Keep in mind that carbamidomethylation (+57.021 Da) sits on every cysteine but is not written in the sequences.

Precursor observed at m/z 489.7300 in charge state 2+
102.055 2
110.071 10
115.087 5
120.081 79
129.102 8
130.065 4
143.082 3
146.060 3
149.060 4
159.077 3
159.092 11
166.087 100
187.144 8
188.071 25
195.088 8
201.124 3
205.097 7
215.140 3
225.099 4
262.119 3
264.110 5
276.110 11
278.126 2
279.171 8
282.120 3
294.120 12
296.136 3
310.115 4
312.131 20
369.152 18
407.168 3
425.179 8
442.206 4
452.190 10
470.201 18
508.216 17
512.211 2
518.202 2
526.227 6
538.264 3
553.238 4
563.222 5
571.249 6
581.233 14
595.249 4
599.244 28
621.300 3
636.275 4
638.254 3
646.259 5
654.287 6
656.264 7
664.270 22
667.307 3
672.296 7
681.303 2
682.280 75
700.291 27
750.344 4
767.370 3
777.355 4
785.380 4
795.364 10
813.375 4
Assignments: y1 166.087 | immonium F 120.081 | b7-H2O 682.280 | b6 599.244 | b7 700.291 | b3 312.131 | b5 470.201 | b4 369.152 | b6-H2O 581.233 | b3-H2O 294.120 | b5-H2O 452.190 | immonium H 110.071 | b8-H2O 795.364 | HG internal 195.088 | y2 279.171 | HGTE internal 425.179 | TL-CO internal 187.144 | a7 672.296 | a6 571.249 | SHG-H2O internal 264.110 | a5 442.206 | a8 785.380 | b8 813.375 | SH internal 225.099 | HGT internal 296.136 | TL internal 215.140 | GT internal 159.077 | SHG internal 282.120 | immonium E 102.055 | HGT-H2O internal 278.126
Assignment: SSHGTETLF
Match confidence: 99%
Modified residues: none
Chemical formula: C42H63N11O16
Theoretical neutral mass: 977.4454 Da
Precursor mass error: +0.0 ppm
Explained intensity: 71%
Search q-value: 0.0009
Protein's organism: Caenorhabditis elegans
Specificity: one end was not made by the enzyme
Order not fixed by the main ion series: S1-H3

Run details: The sample analysed here came from Caenorhabditis elegans. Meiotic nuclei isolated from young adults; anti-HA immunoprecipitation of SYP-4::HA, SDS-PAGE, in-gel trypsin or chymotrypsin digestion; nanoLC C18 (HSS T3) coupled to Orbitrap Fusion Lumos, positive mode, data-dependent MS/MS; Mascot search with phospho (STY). Sample details: strain: syp-4::ha(ie29); gfp::cosa-1(meIs8); genotype: HA-tagged SYP-4, GFP-tagged COSA-1; material: meiotic nuclei from germline; time: young adult (48 hours after L1); medium: peptone-enriched nematode growth medium with E. coli OP50; treatment: bait: anti-HA antibody (SYP-4::HA); extract: anti-HA immunoprecipitation, in-gel digestion. Digestion protease: chymotrypsin.